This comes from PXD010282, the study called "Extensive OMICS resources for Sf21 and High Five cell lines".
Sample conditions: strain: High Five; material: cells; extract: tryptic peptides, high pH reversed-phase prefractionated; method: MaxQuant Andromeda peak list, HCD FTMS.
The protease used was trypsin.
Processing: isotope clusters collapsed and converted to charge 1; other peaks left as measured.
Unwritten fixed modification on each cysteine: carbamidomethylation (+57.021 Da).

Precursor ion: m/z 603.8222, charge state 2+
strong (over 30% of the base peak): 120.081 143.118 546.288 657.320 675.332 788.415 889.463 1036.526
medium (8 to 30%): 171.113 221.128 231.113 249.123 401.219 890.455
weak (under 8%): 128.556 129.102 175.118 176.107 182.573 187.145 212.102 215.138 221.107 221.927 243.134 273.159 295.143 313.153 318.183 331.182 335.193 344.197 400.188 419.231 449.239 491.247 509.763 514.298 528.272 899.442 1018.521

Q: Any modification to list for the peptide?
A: Nope.

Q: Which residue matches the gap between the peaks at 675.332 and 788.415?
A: Here the gap is 113.083, a match for leucine or isoleucine (L/I) with its residue mass of 113.084.

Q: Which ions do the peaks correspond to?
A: 335.193: y3 +TSK | 449.239: y4 +N | 546.288: y5 +P | 675.332: y6 +E | 788.415: y7 +I | 889.463: y8 +T | 1036.526: y9 +F | 171.113: b2 +AV | 318.183: b3 +F | 419.231: b4 +T | 129.102: y1-H2O | 528.272: y5-H2O | 657.320: y6-H2O | 1018.521: y9-H2O | 509.763: y9-H2O++ | 401.219: b4-H2O | 514.298: b5-H2O | 143.118: a2 | 187.145: internal TI-CO | 212.102: internal PN | 215.138: internal TI | 221.128: internal FT-CO | 231.113: internal FT-H2O | 243.134: internal IE | 249.123: internal FT | 295.143: internal PNT-H2O | 313.153: internal PNT | 491.247: internal FTIE | 120.081: Imm-F

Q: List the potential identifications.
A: AVFTIEPNTSK
Confidence: very strong

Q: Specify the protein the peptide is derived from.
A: PAS domain-containing serine/threonine-protein kinase-like (LOC113496595, A0A7E5VTJ9, Trichoplusia ni), residues 164 to 174.